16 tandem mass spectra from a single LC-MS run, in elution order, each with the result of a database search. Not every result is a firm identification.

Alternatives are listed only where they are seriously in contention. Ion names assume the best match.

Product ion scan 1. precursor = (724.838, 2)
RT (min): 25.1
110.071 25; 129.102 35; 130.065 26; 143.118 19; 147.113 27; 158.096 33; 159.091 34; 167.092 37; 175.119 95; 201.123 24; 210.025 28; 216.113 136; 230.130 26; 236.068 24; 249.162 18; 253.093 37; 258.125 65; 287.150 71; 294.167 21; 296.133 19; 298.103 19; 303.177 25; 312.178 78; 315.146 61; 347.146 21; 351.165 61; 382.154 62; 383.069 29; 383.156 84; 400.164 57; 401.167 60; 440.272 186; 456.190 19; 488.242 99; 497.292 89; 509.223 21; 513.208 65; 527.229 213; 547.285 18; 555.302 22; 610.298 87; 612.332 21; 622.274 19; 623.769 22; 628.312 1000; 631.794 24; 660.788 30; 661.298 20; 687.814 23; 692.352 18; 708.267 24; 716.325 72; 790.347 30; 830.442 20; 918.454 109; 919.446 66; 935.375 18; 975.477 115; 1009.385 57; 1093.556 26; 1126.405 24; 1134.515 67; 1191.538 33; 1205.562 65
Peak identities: 147.113 = y1+ | 440.272 = y3+ | 555.302 = y4+ | 692.352 = y5+ | 918.454 = y7+ | 1134.515 = y9+ | 1205.562 = y10+ | 315.146 = b2+ | 1009.385 = b8+ | 129.102 = y1-H2O+ | 513.208 = b4-H2O+ | 216.113 = a1+ | 287.150 = a2+ | 716.325 = p-NH3++ | 110.071 = imm(H) | 159.091 = imm(W)
Putative peptide: [Carbamidomethyl]-WASEPEHDHRK
Confidence: 0.75
Lower-ranked matches: anything else (0.25)

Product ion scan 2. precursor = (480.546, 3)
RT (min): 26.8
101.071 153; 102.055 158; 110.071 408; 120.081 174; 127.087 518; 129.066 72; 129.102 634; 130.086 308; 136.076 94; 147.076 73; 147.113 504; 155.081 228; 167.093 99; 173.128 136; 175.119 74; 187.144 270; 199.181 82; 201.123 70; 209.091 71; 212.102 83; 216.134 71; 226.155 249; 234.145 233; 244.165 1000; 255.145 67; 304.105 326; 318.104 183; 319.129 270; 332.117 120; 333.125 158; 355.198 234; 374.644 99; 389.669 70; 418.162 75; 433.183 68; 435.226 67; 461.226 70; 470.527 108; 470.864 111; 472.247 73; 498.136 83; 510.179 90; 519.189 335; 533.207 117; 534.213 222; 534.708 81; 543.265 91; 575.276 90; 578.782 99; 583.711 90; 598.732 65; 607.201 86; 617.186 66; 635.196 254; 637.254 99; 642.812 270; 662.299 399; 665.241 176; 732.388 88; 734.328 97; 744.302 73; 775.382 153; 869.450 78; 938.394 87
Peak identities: 147.113 = y1+ | 244.165 = y2+ | 662.299 = y6+ | 775.382 = y7+ | 665.241 = b5+ | 333.125 = b5++ | 389.669 = b6++ | 433.183 = b7++ | 534.213 = b9++ | 598.732 = b10++ | 129.102 = y1-H2O+ | 130.086 = y1-NH3+ | 226.155 = y2-H2O+ | 355.198 = y3-H2O+ | 510.179 = b4-H2O+ | 637.254 = a5+ | 102.055 = imm(E) | 110.071 = imm(H)
Putative peptide: [Carbamidomethyl]-MHDSHLSSDEPK
Confidence: 0.50
Lower-ranked matches: MH[Carbamidomethyl]DSHLSSDEPK (0.15); anything else (0.35)
Same sequence; the site is what is uncertain.

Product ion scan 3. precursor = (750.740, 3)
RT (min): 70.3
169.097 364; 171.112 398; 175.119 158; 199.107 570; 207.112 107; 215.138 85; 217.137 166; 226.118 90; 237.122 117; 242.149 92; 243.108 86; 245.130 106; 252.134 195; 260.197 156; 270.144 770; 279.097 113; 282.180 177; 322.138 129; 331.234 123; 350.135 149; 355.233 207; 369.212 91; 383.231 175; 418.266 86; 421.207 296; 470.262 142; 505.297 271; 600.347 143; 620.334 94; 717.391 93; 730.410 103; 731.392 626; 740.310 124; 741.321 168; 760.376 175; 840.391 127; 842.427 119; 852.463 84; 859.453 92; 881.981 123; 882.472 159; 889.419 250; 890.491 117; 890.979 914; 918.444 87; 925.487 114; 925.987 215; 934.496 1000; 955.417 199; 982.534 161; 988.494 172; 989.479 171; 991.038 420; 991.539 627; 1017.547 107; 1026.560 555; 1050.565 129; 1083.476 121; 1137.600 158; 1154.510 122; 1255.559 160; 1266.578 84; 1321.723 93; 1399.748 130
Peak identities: 260.197 = y2+ | 418.266 = y4+ | 505.297 = y5+ | 731.392 = y7+ | 859.453 = y8+ | 1399.748 = y13+ | 890.979 = y16++ | 934.496 = y17++ | 991.038 = y18++ | 1026.560 = y19++ | 199.107 = b2+ | 270.144 = b3+ | 383.231 = b4+ | 470.262 = b5+ | 842.427 = y8-NH3+ | 881.981 = y16-H2O++ | 882.472 = y16-NH3++ | 925.487 = y17-H2O++ | 925.987 = y17-NH3++ | 982.534 = y18-NH3++ | 1017.547 = y19-H2O++ | 252.134 = b3-H2O+ | 171.112 = a2+ | 242.149 = a3+ | 355.233 = a4+ | 169.097 = int(PA) | 215.138 = int(LT) | 226.118 = int(PQ) | 282.180 = int(PAL) | 369.212 = int(PALS) | 991.539 = y18++ M+1
Putative peptide: TPALSPQRPLTTQQPQ[Deamidated]SGTLK
Confidence: 0.95
Lower-ranked matches: none
Order not shown by the fragments: T1-P2, P6-R8, P9-Q13, P15-Q16, G18-T19, L20-K21

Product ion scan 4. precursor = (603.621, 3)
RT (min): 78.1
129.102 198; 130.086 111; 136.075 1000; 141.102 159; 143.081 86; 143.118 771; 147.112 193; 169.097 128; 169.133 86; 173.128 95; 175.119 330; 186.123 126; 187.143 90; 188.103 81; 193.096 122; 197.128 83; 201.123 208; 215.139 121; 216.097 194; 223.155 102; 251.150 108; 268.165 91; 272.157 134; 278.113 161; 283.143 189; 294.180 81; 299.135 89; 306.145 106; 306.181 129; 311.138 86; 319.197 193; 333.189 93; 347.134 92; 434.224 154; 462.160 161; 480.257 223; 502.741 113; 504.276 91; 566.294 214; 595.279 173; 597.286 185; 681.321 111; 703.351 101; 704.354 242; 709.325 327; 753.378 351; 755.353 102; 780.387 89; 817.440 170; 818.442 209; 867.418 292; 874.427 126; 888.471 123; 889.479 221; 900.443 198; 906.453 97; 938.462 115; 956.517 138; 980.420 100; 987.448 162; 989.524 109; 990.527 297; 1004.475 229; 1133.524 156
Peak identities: 175.119 = y1+ | 566.294 = y4+ | 681.321 = y5+ | 780.387 = y6+ | 867.418 = y7+ | 1004.475 = y8+ | 502.741 = y8++ | 1133.524 = y9+ | 755.353 = y12++ | 987.448 = y8-NH3+ | 143.118 = a1+ | 272.157 = a2+ | 136.075 = imm(Y)
Putative peptide: [Carbamidomethyl]-IEYNVEHSVDYVER
Confidence: 0.70
Lower-ranked matches: IE[Carbamidomethyl]YNVEHSVDYVER (0.05); anything else (0.25)
Same sequence; the site is what is uncertain.

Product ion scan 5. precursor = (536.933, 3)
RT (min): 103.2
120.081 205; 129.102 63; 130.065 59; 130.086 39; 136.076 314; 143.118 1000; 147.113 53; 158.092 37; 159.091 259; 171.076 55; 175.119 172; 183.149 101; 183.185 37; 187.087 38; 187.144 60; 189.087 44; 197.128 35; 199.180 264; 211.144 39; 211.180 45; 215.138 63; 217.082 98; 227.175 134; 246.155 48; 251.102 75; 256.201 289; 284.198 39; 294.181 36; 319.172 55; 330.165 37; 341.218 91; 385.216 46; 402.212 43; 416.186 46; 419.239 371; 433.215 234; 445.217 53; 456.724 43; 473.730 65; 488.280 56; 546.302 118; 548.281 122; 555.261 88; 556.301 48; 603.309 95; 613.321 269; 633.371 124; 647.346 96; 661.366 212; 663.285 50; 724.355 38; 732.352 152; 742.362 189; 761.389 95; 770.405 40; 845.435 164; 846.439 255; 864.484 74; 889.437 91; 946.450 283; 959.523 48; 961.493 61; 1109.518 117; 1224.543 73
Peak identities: 175.119 = y1+ | 419.239 = y3+ | 556.301 = y4+ | 613.321 = y5+ | 742.362 = y6+ | 889.437 = y7+ | 445.217 = y7++ | 946.450 = y8+ | 473.730 = y8++ | 1109.518 = y9+ | 555.261 = y9++ | 1224.543 = y10+ | 284.198 = b2+ | 158.092 = y1-NH3+ | 402.212 = y3-NH3+ | 724.355 = y6-H2O+ | 143.118 = a1+ | 256.201 = a2+ | 187.144 = int(LT-CO) | 189.087 = int(TD-CO) | 197.128 = int(LT-H2O) | 215.138 = int(LT) | 217.082 = int(TD) | 330.165 = int(LTD) | 120.081 = imm(F) | 136.076 = imm(Y)
Putative peptide: [Carbamidomethyl]-ILTDYGFEGHPFR
Confidence: 0.70
Lower-ranked matches: anything else (0.30)

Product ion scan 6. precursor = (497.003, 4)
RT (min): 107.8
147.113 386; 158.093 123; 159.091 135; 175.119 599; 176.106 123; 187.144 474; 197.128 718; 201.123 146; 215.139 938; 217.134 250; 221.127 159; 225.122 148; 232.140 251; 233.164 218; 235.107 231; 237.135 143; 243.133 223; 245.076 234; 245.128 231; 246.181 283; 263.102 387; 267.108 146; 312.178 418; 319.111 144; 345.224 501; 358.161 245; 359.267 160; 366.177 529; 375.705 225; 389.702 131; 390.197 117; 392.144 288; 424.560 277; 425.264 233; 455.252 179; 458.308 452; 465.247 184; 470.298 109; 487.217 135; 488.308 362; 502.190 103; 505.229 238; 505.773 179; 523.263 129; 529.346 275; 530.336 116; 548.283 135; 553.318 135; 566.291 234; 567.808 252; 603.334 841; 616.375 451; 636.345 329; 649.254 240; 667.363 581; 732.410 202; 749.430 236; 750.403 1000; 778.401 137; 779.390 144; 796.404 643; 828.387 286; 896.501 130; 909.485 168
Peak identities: 175.119 = y1+ | 312.178 = y2+ | 425.264 = y3+ | 553.318 = y4+ | 667.363 = y5+ | 796.404 = y6+ | 909.485 = y7+ | 455.252 = y7++ | 505.773 = y8++ | 366.177 = b3+ | 465.247 = b4+ | 566.291 = b5+ | 828.387 = b7+ | 158.093 = y1-NH3+ | 778.401 = y6-H2O+ | 779.390 = y6-NH3+ | 389.702 = y6-H2O++ | 390.197 = y6-NH3++ | 548.283 = b5-H2O+ | 201.123 = a2+
Putative peptide: VEHVTFN[Deamidated]FTLENQIHR
Confidence: 0.95
Lower-ranked matches: none
Order not shown by the fragments: V1-H3, F6-N7

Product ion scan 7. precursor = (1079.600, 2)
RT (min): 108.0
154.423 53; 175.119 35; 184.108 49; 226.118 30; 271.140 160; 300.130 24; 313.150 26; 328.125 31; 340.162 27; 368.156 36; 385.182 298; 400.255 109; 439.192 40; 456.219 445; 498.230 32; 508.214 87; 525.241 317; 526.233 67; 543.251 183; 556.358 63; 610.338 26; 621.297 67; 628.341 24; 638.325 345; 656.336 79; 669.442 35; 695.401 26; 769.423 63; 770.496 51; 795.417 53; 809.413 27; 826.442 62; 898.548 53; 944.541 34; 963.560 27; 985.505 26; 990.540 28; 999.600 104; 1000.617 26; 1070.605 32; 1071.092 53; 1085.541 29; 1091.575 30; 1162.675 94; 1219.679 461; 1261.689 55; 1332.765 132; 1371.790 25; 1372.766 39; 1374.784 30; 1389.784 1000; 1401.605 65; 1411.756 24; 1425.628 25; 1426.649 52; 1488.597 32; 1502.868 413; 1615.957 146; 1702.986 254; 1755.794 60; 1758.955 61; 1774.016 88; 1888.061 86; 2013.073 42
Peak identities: 400.255 = y4+ | 556.358 = y5+ | 669.442 = y6+ | 770.496 = y7+ | 898.548 = y8+ | 999.600 = y9+ | 1219.679 = y11+ | 610.338 = y11++ | 1332.765 = y12+ | 1389.784 = y13+ | 695.401 = y13++ | 1502.868 = y14+ | 1615.957 = y15+ | 1702.986 = y16+ | 1774.016 = y17+ | 1888.061 = y18+ | 944.541 = y18++ | 271.140 = b2+ | 385.182 = b3+ | 456.219 = b4+ | 543.251 = b5+ | 656.336 = b6+ | 769.423 = b7+ | 826.442 = b8+ | 1758.955 = b16+ | 1371.790 = y13-H2O+ | 1372.766 = y13-NH3+ | 368.156 = b3-NH3+ | 439.192 = b4-NH3+ | 525.241 = b5-H2O+ | 526.233 = b5-NH3+ | 638.325 = b6-H2O+ | 809.413 = b8-NH3+ | 628.341 = a6+ | 1070.605 = p-H2O++ | 1071.092 = p-NH3++ | 300.130 = int(NNA)
Putative peptide: [Carbamidomethyl]-VNNASLIGLGYTQTLRPGVK
Confidence: 0.65
Lower-ranked matches: anything else (0.35)

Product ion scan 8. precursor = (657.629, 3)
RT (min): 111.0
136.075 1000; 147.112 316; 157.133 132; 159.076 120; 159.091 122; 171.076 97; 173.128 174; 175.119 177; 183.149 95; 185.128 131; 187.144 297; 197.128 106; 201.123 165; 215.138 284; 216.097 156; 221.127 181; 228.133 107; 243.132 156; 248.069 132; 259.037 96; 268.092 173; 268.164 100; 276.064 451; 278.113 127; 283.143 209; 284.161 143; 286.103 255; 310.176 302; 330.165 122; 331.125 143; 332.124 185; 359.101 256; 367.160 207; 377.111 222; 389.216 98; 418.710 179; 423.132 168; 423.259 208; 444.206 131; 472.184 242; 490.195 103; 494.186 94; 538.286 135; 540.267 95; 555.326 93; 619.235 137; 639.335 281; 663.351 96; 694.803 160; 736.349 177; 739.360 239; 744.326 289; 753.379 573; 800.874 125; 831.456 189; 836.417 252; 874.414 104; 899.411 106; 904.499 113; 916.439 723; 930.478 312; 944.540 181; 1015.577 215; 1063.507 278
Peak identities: 147.112 = y1+ | 310.176 = y2+ | 423.259 = y3+ | 538.286 = y4+ | 639.335 = y5+ | 753.379 = y6+ | 916.439 = y7+ | 1063.507 = y8+ | 276.064 = b2+ | 377.111 = b3+ | 490.195 = b4+ | 619.235 = b5+ | 736.349 = y6-NH3+ | 899.411 = y7-NH3+ | 259.037 = b2-NH3+ | 359.101 = b3-H2O+ | 472.184 = b4-H2O+ | 248.069 = a2+ | 187.144 = int(TI-CO) | 197.128 = int(TI-H2O) | 215.138 = int(TI) | 216.097 = int(NT) | 243.132 = int(IE) | 278.113 = int(YN) | 330.165 = int(IES) | 331.125 = int(NTD) | 444.206 = int(NTDL) | 494.186 = int(YNTD) | 136.075 = imm(Y)
Putative peptide: N[Deamidated]C[Carbamidomethyl]TIESTTFYNTDLYK
Confidence: 0.99
Lower-ranked matches: none
Order not shown by the fragments: N1-C2, S6-T8

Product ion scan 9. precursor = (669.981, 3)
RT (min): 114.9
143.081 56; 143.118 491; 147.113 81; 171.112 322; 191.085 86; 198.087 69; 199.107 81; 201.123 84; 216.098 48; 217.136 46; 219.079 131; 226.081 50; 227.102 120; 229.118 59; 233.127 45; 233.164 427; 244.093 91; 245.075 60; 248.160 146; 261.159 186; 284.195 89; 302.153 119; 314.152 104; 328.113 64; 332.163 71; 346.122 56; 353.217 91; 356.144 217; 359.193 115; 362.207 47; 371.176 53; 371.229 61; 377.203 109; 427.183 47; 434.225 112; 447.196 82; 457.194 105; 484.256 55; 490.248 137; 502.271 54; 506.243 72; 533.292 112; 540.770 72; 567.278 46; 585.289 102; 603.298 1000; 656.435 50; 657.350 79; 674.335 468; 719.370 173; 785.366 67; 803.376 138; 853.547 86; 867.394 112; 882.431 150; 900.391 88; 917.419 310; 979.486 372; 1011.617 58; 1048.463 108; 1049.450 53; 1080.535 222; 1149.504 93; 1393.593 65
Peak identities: 147.113 = y1+ | 248.160 = y2+ | 377.203 = y3+ | 506.243 = y4+ | 603.298 = y5+ | 302.153 = y5++ | 674.335 = y6+ | 803.376 = y7+ | 917.419 = y8+ | 1048.463 = y9+ | 1149.504 = y10+ | 171.112 = b2+ | 284.195 = b3+ | 371.229 = b4+ | 502.271 = b5+ | 359.193 = y3-H2O+ | 585.289 = y5-H2O+ | 785.366 = y7-H2O+ | 900.391 = y8-NH3+ | 353.217 = b4-H2O+ | 484.256 = b5-H2O+ | 143.118 = a2+ | 191.085 = int(SM-CO) | 199.107 = int(PE-CO) | 201.123 = int(IS) | 216.098 = int(NE-CO) | 219.079 = int(SM) | 226.081 = int(NE-H2O) | 227.102 = int(PE) | 229.118 = int(LN[Deamidated]) | 244.093 = int(NE) | 245.075 = int(N[Deamidated]E) | 314.152 = int(ISM-H2O) | 328.113 = int(N[Deamidated]ET-H2O) | 332.163 = int(ISM) | 346.122 = int(N[Deamidated]ET) | 356.144 = int(PEE) | 427.183 = int(EAPE) | 457.194 = int(PEET)
Putative peptide: AVISMLN[Deamidated]ETMNEAPEETK
Confidence: 0.90
Lower-ranked matches: AVISMLNETMNEAPEETK with an M+1 precursor (0.05)
Either deamidation, or the instrument picked a heavier isotope.
Order not shown by the fragments: A1-V2, L6-E8

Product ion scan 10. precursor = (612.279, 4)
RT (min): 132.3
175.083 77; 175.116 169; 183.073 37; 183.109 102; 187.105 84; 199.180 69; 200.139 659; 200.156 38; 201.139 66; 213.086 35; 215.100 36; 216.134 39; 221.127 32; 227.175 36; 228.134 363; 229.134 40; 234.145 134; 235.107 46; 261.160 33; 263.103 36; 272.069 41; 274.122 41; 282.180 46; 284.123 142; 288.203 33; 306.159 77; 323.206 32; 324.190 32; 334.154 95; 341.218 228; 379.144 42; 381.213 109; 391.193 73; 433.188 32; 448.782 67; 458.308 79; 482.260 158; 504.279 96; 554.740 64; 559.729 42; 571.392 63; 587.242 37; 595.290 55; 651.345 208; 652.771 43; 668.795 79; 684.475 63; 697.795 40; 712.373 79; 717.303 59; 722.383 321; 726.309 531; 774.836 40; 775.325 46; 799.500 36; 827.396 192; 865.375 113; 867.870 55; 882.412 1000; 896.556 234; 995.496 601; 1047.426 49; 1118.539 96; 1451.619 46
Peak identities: 234.145 = y2+ | 381.213 = y3+ | 482.260 = y4+ | 712.373 = y6+ | 827.396 = y7+ | 334.154 = b2+ | 865.375 = b6+ | 433.188 = b6++ | 554.740 = b8++ | 668.795 = b10++ | 1451.619 = b11+ | 726.309 = b11++ | 774.836 = b12++ | 867.870 = b14++ | 216.134 = y2-H2O+ | 595.290 = y5-H2O+ | 717.303 = b11-H2O++ | 306.159 = a2+ | 284.123 = int(DPA)
Putative peptide: FWAH[Carbamidomethyl]EHWGLDDPADVMTFSK
Confidence: 0.35
Lower-ranked matches: FWAHEH[Carbamidomethyl]WGLDDPADVMTFSK (0.35); anything else (0.30)
Same sequence; the site is what is uncertain.

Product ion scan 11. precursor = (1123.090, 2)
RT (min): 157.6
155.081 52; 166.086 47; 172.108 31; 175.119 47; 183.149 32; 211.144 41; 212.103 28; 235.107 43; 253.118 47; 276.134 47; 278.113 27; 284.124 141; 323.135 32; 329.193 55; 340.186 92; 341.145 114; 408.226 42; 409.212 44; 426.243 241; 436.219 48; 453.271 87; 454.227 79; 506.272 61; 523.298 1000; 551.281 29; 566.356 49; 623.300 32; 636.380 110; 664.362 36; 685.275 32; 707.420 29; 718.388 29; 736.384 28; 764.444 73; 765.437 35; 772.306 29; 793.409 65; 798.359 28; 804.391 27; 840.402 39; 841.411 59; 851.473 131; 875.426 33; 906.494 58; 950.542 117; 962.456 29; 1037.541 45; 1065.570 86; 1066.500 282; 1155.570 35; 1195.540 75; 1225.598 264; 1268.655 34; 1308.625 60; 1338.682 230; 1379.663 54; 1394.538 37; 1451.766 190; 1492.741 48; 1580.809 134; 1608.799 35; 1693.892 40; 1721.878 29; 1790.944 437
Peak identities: 175.119 = y1+ | 329.193 = y3+ | 426.243 = y4+ | 523.298 = y5+ | 636.380 = y6+ | 707.420 = y7+ | 764.444 = y8+ | 851.473 = y9+ | 950.542 = y10+ | 1065.570 = y11+ | 1225.598 = y12+ | 1338.682 = y13+ | 1451.766 = y14+ | 1580.809 = y15+ | 1693.892 = y16+ | 1790.944 = y17+ | 1037.541 = y20++ | 454.227 = b5+ | 551.281 = b6+ | 664.362 = b7+ | 793.409 = b8+ | 906.494 = b9+ | 1608.799 = b16+ | 1721.878 = b17+ | 506.272 = y5-NH3+ | 436.219 = b5-H2O+ | 155.081 = int(GP) | 183.149 = int(PL-CO) | 211.144 = int(PL) | 212.103 = int(GPG) | 284.124 = int(PGE) | 340.186 = int(EPL) | 341.145 = int(GPGE) | 453.271 = int(PLEL) | 566.356 = int(PLELL) | 623.300 = int(PGEPLE)
Putative peptide: IGPGEPLELLC[Carbamidomethyl]N[Deamidated]VSGALPPPGR with an M+1 precursor
Confidence: 0.90
Lower-ranked matches: none
Order not shown by the fragments: I1-G2, P3-E5, P20-G21

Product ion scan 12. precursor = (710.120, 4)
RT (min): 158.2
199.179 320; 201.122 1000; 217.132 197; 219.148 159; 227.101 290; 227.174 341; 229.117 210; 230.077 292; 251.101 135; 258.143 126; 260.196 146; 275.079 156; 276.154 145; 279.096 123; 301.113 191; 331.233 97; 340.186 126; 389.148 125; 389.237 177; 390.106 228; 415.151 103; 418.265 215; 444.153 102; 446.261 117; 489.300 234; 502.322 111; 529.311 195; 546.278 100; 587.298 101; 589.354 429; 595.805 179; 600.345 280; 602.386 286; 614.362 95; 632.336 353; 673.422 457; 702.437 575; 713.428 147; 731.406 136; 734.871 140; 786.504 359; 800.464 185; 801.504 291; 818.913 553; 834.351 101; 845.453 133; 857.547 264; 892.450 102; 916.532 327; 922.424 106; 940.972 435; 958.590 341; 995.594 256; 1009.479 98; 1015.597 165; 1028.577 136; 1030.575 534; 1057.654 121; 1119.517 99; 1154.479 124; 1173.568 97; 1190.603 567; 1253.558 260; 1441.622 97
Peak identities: 260.196 = y2+ | 418.265 = y4+ | 489.300 = y5+ | 602.386 = y6+ | 673.422 = y7+ | 786.504 = y8+ | 857.547 = y9+ | 958.590 = y10+ | 1057.654 = y11+ | 230.077 = b2+ | 301.113 = b3+ | 415.151 = b4+ | 1154.479 = b10+ | 1253.558 = b11+ | 1441.622 = b13+ | 201.122 = y4-NH3++ | 340.186 = int(PEI)
Putative peptide: NDANPETH[Carbamidomethyl]AFVTSPEIVTALAIAGTLK
Confidence: 0.65
Lower-ranked matches: NDANPE[Carbamidomethyl]THAFVTSPEIVTALAIAGTLK (0.10); anything else (0.25)
Same sequence; the site is what is uncertain.

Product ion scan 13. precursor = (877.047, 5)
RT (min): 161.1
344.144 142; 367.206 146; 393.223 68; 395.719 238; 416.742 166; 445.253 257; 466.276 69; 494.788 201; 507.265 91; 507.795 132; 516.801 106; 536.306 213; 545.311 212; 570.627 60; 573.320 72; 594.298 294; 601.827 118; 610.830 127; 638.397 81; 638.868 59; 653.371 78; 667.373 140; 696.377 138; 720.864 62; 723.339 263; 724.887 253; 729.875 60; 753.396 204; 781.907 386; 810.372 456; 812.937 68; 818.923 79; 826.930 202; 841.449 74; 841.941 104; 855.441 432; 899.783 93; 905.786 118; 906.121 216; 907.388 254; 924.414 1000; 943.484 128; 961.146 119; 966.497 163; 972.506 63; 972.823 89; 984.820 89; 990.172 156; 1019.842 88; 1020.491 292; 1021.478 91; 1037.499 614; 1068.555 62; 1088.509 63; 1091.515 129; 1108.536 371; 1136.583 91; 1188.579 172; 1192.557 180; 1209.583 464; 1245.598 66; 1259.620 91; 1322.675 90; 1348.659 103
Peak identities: nothing assigned
Putative peptide: unidentified

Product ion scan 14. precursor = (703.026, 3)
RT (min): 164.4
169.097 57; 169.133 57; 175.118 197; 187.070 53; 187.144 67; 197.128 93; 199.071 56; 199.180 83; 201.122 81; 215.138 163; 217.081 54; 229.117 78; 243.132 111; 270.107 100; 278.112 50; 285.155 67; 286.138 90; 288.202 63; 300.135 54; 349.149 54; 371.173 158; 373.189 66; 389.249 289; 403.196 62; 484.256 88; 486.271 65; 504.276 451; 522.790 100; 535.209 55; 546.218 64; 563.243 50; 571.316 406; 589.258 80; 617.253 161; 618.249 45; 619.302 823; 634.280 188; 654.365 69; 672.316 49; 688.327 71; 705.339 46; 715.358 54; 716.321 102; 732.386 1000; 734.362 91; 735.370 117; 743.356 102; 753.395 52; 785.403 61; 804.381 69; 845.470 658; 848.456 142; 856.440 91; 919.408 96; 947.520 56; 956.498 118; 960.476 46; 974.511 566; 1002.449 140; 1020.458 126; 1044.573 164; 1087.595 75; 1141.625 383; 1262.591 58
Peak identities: 175.118 = y1+ | 288.202 = y2+ | 389.249 = y3+ | 504.276 = y4+ | 619.302 = y5+ | 732.386 = y6+ | 845.470 = y7+ | 974.511 = y8+ | 1087.595 = y9+ | 286.138 = b3+ | 563.243 = b5+ | 634.280 = b6+ | 804.381 = b8+ | 919.408 = b9+ | 1020.458 = b10+ | 1262.591 = b12+ | 715.358 = y6-NH3+ | 956.498 = y8-H2O+ | 546.218 = b5-NH3+ | 617.253 = b6-NH3+ | 716.321 = b7-NH3+ | 1002.449 = b10-H2O+ | 187.070 = int(GE) | 187.144 = int(TL-CO) | 197.128 = int(TL-H2O) | 199.071 = int(DT-H2O) | 201.122 = int(IN[Deamidated]-CO) | 215.138 = int(TL) | 217.081 = int(DT) | 229.117 = int(IN[Deamidated]) | 243.132 = int(LE) | 278.112 = int(YN) | 285.155 = int(NAV) | 349.149 = int(YNA)
Putative peptide: VGEYNAVADTLEIIN[Deamidated]DTIR
Confidence: 0.99
Lower-ranked matches: none
Order not shown by the fragments: V1-E3, Y4-N5, V7-A8

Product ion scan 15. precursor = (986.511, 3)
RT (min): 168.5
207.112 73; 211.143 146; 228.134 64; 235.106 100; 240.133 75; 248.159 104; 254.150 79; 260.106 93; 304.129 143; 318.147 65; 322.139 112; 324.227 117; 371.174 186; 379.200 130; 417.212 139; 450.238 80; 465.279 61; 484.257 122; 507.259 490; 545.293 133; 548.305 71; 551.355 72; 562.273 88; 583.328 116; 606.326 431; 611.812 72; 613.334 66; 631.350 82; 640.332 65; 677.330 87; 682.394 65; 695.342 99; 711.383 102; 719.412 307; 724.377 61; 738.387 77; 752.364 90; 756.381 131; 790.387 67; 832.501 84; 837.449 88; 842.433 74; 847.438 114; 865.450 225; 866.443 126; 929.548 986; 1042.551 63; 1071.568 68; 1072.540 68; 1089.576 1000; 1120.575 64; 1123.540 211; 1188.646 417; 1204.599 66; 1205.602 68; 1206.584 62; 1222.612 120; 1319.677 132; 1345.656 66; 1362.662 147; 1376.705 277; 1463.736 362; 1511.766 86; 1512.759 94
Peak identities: 248.159 = y2+ | 379.200 = y3+ | 450.238 = y4+ | 507.259 = y5+ | 606.326 = y6+ | 719.412 = y7+ | 832.501 = y8+ | 929.548 = y9+ | 465.279 = y9++ | 1089.576 = y10+ | 545.293 = y10++ | 1188.646 = y11+ | 1319.677 = y12+ | 1376.705 = y13+ | 1463.736 = y14+ | 235.106 = b2+ | 322.139 = b3+ | 548.305 = b5+ | 695.342 = b6+ | 752.364 = b7+ | 865.450 = b8+ | 1123.540 = b11+ | 1222.612 = b12+ | 1071.568 = y10-H2O+ | 1072.540 = y10-NH3+ | 304.129 = b3-H2O+ | 417.212 = b4-H2O+ | 677.330 = b6-H2O+ | 847.438 = b8-H2O+ | 1204.599 = b12-H2O+ | 1362.662 = b14-H2O+ | 207.112 = a2+ | 837.449 = a8+ | 211.143 = int(PI) | 228.134 = int(VGA) | 260.106 = int(VC[Carbamidomethyl]) | 318.147 = int(LM[Oxidation]G) | 324.227 = int(PII) | 371.174 = int(C[Carbamidomethyl]PI) | 484.257 = int(C[Carbamidomethyl]PII) | 551.355 = int(PIIVGA) | 1205.602 = b12-H2O+ M+1
Putative peptide: YASILM[Oxidation]GISNGVGTLSGMVC[Carbamidomethyl]PIIVGAMTK with an M+1 precursor
Confidence: 0.98
Lower-ranked matches: none
Order not shown by the fragments: Y1-A2, S9-G11, G13-L15, T28-K29

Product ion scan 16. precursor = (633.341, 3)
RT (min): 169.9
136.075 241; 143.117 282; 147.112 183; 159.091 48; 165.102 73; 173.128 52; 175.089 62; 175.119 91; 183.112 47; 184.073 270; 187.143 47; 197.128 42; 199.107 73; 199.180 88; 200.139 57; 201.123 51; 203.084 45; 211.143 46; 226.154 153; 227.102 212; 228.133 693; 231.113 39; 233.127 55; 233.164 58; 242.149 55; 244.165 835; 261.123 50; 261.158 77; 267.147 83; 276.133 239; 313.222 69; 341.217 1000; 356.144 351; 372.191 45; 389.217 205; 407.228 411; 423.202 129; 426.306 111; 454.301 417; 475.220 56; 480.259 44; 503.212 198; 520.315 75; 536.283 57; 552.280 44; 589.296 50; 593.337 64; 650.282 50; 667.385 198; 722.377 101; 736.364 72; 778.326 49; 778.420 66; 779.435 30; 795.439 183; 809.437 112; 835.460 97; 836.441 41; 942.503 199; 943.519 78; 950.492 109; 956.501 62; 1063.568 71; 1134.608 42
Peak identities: 147.112 = y1+ | 244.165 = y2+ | 407.228 = y3+ | 520.315 = y4+ | 667.385 = y5+ | 795.439 = y6+ | 942.503 = y7+ | 228.133 = b2+ | 341.217 = b3+ | 454.301 = b4+ | 809.437 = b7+ | 956.501 = b8+ | 226.154 = y2-H2O+ | 389.217 = y3-H2O+ | 143.117 = a1+ | 200.139 = a2+ | 313.222 = a3+ | 426.306 = a4+ | 199.107 = int(PE-CO) | 211.143 = int(IP) | 227.102 = int(PE) | 233.127 = int(YP-CO) | 233.164 = int(FL-CO) | 261.123 = int(YP) | 261.158 = int(FL) | 276.133 = int(FQ) | 356.144 = int(PEE) | 423.202 = int(FFQ) | 503.212 = int(PEEF) | 536.283 = int(FQFL) | 552.280 = int(QFLY) | 650.282 = int(PEEFF) | 136.075 = imm(Y)
Putative peptide: [Carbamidomethyl]-LGLIPEEFFQFLYPK
Confidence: 0.75
Lower-ranked matches: anything else (0.25)

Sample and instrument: The sample comes from Mus musculus. The sample: genotype: wild type. enzyme=trypsin. Mass spectrometer: Q Exactive Plus. Fragmentation method: HCD.